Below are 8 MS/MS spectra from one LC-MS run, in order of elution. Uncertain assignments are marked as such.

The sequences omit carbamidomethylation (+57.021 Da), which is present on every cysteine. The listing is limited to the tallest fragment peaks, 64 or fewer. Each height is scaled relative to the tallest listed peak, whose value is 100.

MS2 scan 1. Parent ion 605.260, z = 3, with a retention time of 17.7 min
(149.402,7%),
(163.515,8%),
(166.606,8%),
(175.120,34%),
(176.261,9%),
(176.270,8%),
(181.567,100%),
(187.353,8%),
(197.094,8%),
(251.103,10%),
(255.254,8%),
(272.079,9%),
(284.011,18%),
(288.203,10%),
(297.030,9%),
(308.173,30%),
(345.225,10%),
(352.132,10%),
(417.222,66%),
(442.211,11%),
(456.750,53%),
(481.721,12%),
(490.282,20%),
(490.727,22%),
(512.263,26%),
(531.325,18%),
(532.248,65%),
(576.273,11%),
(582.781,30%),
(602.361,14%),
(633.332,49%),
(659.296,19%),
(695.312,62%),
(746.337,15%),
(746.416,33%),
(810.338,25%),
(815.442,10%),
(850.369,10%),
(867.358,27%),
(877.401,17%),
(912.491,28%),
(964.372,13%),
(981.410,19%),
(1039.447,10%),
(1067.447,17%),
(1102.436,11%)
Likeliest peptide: K(ac)HGFM(ox)SSNGDYDGANR (almost certain, 98%)
Fragment assignments: 175.120 = y1 +R; 417.222 = y4 +GAN; 532.248 = y5 +D; 695.312 = y6 +Y; 810.338 = y7 +D; 867.358 = y8 +G; 981.410 = y9 +N; 308.173 = b2 +K(ac)H; 512.263 = b4 +GF; 659.296 = b5 +M(ox); 746.337 = b6 +S; 964.372 = y9-NH3; 1102.436 = b10-NH3; 352.132 = internal GFM(ox)

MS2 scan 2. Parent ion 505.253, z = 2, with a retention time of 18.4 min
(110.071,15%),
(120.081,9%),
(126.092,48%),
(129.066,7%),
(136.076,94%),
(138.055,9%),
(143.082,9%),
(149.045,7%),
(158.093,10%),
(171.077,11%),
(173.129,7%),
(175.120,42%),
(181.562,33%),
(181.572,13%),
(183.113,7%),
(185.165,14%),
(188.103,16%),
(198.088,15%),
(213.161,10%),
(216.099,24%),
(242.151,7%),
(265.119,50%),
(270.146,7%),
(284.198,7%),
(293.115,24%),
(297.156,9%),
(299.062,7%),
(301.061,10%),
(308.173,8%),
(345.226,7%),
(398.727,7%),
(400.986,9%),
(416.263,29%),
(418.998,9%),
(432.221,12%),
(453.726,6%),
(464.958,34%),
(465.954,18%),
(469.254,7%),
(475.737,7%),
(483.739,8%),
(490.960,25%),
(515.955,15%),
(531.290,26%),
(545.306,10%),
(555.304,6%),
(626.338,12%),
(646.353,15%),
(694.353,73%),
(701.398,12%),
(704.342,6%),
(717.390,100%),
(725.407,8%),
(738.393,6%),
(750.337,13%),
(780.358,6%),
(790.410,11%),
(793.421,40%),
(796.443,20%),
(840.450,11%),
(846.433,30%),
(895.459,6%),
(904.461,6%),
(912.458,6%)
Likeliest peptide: YEATIQER (highly likely, 95%)
Fragment assignments: 175.120 = y1 +R; 432.221 = y3 +QE; 545.306 = y4 +I; 646.353 = y5 +T; 717.390 = y6 +A; 846.433 = y7 +E; 293.115 = b2 +YE; 158.093 = y1-NH3; 265.119 = a2; 136.076 = immonium Y

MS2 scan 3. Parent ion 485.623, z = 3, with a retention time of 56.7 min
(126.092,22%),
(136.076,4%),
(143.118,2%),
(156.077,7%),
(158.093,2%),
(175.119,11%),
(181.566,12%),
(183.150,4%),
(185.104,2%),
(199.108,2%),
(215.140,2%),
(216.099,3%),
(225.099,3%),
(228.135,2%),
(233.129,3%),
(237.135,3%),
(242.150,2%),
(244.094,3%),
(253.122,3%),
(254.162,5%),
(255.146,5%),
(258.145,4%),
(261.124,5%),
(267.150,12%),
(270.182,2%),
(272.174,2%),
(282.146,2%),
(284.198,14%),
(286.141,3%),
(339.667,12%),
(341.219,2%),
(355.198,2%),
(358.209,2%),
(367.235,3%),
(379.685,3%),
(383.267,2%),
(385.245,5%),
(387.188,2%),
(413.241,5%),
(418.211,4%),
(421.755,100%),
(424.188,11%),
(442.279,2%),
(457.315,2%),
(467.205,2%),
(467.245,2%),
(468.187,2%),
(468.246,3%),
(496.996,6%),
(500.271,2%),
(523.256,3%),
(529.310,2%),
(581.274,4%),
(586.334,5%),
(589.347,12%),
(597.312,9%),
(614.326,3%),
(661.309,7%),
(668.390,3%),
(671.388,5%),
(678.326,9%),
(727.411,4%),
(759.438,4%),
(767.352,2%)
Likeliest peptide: LK(ac)TLDPRPFGLR (highly likely, 90%)
Fragment assignments: 175.119 = y1 +R; 589.347 = y5; 421.755 = y7++ +PR; 586.334 = y10++ +TLD; 671.388 = y11++ +K(ac); 284.198 = b2 +LK(ac); 385.245 = b3 +T; 158.093 = y1-NH3; 413.241 = y7-NH3++; 367.235 = b3-H2O; 215.140 = internal TL; 254.162 = internal PR; 500.271 = internal K(ac)TLD; 668.390 = internal PRPFGL; 126.092 = immonium K(ac)-NH3; 143.118 = immonium K(ac)

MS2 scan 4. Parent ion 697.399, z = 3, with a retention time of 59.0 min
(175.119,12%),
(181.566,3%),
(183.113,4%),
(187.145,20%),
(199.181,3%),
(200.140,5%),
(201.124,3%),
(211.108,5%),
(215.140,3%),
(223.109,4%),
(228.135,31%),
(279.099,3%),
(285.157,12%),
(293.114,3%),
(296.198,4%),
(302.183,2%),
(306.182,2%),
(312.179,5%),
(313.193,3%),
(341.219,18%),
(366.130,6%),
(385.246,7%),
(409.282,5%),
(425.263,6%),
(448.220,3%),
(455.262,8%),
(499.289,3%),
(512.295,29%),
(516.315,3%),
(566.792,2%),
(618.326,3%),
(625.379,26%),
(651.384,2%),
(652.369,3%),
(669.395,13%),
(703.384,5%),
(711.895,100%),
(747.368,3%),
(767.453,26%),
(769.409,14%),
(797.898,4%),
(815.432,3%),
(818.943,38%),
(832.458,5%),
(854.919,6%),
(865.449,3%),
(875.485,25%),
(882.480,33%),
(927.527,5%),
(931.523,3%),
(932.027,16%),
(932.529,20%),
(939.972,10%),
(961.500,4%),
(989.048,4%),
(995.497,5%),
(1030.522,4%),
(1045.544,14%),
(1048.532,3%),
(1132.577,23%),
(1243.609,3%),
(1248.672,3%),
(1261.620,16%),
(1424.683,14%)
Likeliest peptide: LNLIVDPNQRPVK(ac)SLADR (highly likely, 90%)
Fragment assignments: 175.119 = y1 +R; 927.527 = y8; 711.895 = y12++; 769.409 = y13++ +D; 818.943 = y14++ +V; 875.485 = y15++ +I; 932.027 = y16++ +L; 989.048 = y17++ +N; 228.135 = b2 +LN; 341.219 = b3 +L; 455.262 = y8-H2O++; 703.384 = y12-NH3++; 211.108 = b2-NH3; 200.140 = a2; 183.113 = internal SL-H2O; 201.124 = internal SL; 932.529 = y16++ 13C

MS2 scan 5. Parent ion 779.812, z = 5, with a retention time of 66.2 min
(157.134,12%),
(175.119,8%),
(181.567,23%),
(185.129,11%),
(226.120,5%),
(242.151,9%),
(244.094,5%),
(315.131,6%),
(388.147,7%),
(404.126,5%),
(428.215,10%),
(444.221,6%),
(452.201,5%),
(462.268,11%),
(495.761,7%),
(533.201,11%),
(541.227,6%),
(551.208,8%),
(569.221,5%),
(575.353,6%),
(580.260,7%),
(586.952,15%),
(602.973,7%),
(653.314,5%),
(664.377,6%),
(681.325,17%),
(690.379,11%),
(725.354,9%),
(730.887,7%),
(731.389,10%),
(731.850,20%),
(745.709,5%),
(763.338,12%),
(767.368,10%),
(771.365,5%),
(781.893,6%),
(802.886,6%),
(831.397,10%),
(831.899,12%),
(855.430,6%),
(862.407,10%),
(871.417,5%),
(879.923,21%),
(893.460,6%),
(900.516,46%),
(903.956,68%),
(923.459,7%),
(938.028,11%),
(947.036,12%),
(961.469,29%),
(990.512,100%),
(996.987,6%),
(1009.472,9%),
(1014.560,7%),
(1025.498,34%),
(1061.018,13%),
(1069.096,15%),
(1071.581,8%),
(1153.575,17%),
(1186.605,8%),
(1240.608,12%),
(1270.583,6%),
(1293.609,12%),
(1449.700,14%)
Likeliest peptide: IPLLIK(ac)VETHNHPTAVSPFPGAATGSGGEIRDEGATGR (about even, 55%)
Fragment assignments: 175.119 = y1 +R; 681.325 = y14++; 731.850 = y15++ +T; 767.368 = y16++ +A; 802.886 = y17++ +A; 831.397 = y18++ +G; 879.923 = y19++ +P; 586.952 = y19+++; 1153.575 = y34+++; 947.036 = b17++; 1069.096 = b19++ +PF; 444.221 = y5-NH3; 871.417 = y19-NH3++; 938.028 = b17-H2O++; 226.120 = internal PGA; 244.094 = internal GGE; 831.899 = y18++ 13C

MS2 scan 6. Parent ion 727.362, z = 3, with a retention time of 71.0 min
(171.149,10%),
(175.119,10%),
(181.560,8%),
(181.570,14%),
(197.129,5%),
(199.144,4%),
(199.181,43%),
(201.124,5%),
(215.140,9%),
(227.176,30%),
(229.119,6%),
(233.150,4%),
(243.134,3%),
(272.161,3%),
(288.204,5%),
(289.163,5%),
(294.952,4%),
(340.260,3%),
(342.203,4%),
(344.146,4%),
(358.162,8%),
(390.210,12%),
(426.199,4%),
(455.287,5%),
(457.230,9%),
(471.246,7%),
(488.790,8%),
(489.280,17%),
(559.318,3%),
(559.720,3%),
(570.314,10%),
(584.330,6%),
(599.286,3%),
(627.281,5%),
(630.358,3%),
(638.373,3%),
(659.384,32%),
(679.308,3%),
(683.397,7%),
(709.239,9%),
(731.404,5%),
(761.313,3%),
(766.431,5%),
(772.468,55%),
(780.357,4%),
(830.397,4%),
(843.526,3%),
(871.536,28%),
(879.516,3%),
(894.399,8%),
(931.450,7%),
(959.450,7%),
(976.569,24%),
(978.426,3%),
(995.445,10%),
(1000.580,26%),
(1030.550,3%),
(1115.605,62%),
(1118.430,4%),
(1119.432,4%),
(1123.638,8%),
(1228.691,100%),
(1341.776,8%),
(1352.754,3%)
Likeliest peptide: VVEGSK(ac)MADLLTNTDM(ox)EIR (highly likely, 85%)
Fragment assignments: 175.119 = y1 +R; 288.204 = y2 +I; 679.308 = y5 +DM(ox)E; 780.357 = y6 +T; 894.399 = y7 +N; 995.445 = y8 +T; 199.144 = b2 +VV; 959.450 = b9; 830.397 = y7-CH4SO; 978.426 = y8-NH3; 171.149 = a2; 931.450 = a9

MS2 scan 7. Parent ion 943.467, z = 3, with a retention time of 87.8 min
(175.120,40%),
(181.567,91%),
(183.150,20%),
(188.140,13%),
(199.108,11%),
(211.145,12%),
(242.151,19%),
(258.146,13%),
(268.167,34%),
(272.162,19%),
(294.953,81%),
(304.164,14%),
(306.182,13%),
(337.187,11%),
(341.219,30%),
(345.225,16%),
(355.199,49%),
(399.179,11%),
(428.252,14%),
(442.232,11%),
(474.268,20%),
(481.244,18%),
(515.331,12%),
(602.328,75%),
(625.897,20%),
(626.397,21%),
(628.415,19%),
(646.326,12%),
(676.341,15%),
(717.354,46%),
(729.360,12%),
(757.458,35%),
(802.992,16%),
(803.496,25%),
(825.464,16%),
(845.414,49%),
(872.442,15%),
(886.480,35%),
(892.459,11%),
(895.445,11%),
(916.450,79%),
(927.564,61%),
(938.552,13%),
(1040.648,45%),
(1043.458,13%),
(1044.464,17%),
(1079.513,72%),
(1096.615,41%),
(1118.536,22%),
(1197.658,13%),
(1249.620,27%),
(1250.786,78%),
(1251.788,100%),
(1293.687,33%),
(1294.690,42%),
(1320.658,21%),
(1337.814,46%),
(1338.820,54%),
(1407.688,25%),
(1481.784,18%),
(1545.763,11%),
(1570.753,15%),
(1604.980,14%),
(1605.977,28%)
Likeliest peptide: NHFIFNVESAGAM(ox)TPEEIFFK(ac)SVR (highly likely, 85%)
Fragment assignments: 175.120 = y1 +R; 825.464 = y6; 938.552 = y7 +I; 1293.687 = y10 +PEE; 399.179 = b3 +NHF; 872.442 = b7; 1294.690 = y10 13C

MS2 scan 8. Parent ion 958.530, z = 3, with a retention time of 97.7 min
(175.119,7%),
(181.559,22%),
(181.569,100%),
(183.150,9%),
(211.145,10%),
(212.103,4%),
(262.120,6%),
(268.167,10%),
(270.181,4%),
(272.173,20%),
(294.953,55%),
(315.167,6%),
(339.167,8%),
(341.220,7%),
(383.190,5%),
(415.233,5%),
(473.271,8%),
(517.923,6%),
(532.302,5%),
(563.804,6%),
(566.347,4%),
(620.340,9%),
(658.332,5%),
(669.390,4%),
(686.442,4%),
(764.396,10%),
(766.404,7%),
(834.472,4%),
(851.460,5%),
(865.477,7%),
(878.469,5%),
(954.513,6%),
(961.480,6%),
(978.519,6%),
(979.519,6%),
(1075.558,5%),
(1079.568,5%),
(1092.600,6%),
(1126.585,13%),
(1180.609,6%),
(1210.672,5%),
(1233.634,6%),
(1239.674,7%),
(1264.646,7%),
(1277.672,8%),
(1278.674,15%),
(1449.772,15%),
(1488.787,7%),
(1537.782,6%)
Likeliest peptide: LPEQQK(ac)VFNLPLFPTTTIGSFPQTK (more likely than not, 80%) or (ac)-LPEQQKVFNLPLFPTTTIGSFPQTK (less likely, 10%)
Fragment assignments (top candidate): 473.271 = y4; 620.340 = y5 +F; 764.396 = y7 +GS; 978.519 = y9 +TI; 1079.568 = y10 +T; 1180.609 = y11 +T; 1277.672 = y12 +P; 211.145 = b2 +LP; 766.404 = b6; 865.477 = b7 +V; 1126.585 = b9 +FN; 563.804 = b9++; 1239.674 = b10 +L; 961.480 = y9-NH3; 183.150 = a2; 979.519 = y9 13C

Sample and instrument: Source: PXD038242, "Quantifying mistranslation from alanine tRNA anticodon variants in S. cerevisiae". Sampled organism(s): Saccharomyces cerevisiae. Digestion enzyme: trypsin. The instrument in this experiment was Orbitrap Eclipse; ions were fragmented by HCD.